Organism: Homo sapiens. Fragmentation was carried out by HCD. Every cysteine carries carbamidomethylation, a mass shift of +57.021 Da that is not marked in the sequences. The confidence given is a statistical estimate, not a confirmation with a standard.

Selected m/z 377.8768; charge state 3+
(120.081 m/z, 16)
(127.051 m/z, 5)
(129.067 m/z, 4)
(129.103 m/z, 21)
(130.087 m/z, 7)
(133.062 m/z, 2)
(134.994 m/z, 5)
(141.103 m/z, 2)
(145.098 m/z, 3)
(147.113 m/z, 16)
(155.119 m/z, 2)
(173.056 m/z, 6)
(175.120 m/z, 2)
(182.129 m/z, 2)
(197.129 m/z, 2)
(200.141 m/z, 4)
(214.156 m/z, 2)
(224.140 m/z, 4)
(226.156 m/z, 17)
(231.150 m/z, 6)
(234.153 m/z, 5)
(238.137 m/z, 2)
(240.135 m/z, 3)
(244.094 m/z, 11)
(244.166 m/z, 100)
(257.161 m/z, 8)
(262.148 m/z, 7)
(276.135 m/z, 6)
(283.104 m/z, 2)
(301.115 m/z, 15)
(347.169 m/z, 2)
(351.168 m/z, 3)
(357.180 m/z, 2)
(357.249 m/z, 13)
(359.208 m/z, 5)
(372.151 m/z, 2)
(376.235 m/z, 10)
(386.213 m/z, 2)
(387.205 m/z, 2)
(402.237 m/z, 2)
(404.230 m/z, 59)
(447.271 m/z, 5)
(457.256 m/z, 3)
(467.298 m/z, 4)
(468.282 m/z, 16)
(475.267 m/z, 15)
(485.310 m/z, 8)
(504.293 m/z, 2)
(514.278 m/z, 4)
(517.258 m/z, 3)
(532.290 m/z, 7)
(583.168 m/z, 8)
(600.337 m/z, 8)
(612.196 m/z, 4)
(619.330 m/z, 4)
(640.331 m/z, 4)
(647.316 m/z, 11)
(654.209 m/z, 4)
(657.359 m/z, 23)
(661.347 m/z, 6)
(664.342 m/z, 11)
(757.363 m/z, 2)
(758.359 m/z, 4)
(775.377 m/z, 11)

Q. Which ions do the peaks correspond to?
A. 147.113 = y1+ +K, 244.166 = y2+ +P, 357.249 = y3+ +I, 485.310 = y4+ +Q, 600.337 = y5+ +D, 657.359 = y6+ +G, 200.141 = b2+ +KA, 257.161 = b3+ +G, 404.230 = b4+ +F, 475.267 = b5+ +A, 238.137 = b5++, 532.290 = b6+ +G, 647.316 = b7+ +D, 775.377 = b8+ +Q, 129.103 = y1-H2O+, 130.087 = y1-NH3+, 226.156 = y2-H2O+, 467.298 = y4-H2O+, 468.282 = y4-NH3+, 640.331 = y6-NH3+, 182.129 = b2-H2O+, 240.135 = b3-NH3+, 387.205 = b4-NH3+, 457.256 = b5-H2O+, 514.278 = b6-H2O+, 757.363 = b8-H2O+, 376.235 = a4+, 447.271 = a5+, 504.293 = a6+, 129.067 = internal-AG, 173.056 = internal-GD, 244.094 = internal-DQ, 276.135 = internal-AGF, 301.115 = internal-GDQ, 357.180 = internal-DQI, 372.151 = internal-AGDQ, 120.081 = Imm-F

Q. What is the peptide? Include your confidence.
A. KAGFAGDQIPK
How sure: 99%

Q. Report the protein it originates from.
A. Beta-centractin (ACTR1B, P42025), residues 22 to 32; it is shared, with other genes numbering 1.

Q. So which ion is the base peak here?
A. m/z 244.166, ion y2+, the last 2 residues (PK), charge 1+.